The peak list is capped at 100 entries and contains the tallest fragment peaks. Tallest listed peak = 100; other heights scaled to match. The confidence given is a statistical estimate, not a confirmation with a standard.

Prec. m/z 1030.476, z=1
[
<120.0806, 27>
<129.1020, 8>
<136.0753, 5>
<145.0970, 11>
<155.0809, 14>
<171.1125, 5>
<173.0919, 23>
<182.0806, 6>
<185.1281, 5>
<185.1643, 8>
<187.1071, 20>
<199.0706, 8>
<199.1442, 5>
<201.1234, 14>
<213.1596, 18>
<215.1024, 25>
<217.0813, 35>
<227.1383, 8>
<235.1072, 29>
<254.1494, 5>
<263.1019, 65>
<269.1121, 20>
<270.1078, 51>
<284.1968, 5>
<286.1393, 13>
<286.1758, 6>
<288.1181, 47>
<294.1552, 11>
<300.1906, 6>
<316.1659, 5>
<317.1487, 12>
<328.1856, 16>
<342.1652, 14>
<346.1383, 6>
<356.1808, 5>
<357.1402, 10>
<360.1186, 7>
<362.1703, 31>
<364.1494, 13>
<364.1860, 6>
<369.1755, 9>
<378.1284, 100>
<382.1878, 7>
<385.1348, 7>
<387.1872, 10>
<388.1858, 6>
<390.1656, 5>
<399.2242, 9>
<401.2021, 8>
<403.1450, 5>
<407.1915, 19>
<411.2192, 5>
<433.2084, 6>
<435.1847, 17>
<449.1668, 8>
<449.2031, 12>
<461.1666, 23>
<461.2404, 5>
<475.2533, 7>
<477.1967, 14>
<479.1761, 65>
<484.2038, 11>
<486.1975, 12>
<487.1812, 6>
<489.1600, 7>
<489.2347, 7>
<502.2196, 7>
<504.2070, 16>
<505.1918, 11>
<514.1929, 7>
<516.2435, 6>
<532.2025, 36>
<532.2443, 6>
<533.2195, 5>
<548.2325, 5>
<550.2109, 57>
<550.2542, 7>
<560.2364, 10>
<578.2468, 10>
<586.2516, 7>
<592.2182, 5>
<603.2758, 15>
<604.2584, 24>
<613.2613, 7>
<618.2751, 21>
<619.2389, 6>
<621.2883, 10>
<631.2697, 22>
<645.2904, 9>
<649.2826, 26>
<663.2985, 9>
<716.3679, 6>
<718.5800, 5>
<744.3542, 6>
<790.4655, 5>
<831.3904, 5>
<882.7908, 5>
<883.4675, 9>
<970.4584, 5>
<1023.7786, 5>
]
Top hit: ATDFDVLSY
Confidence in the match: very high
Close rivals: none
Modifications: none; Calculated mass: 1029.4655 Da; Share of listed intensity explained: 43%; Backbone bonds with an ion: 7 of 8; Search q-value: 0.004; Taxon: Homo sapiens; Residues the ladder does not order: A1-T2
Marked peaks: y1 = 182.0806, y2 = 269.1121, b2 = 173.0919, b3 = 288.1181, b4 = 435.1847, b5 = 550.2109, b6 = 649.2826, y3-18 = 364.1860, b5-18 = 532.2025, b6-18 = 631.2697, b7-18 = 744.3542, b8-18 = 831.3904, a2 = 145.0970, a4 = 407.1915, a6 = 621.2883, int VLS = 300.1906, int DVL = 328.1856, int TDF-18 = 346.1383, int FDV = 362.1703, int TDF = 364.1494, int DFD = 378.1284, int FDVL = 475.2533, int DFDV = 477.1967, int TDFD = 479.1761, F immonium = 120.0806, Y immonium = 136.0753

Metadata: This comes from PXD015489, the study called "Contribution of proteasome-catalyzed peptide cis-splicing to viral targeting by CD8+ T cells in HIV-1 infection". Biological source: Homo sapiens. The peptides were not produced by a protease digestion step. Data acquired on Orbitrap Fusion Lumos.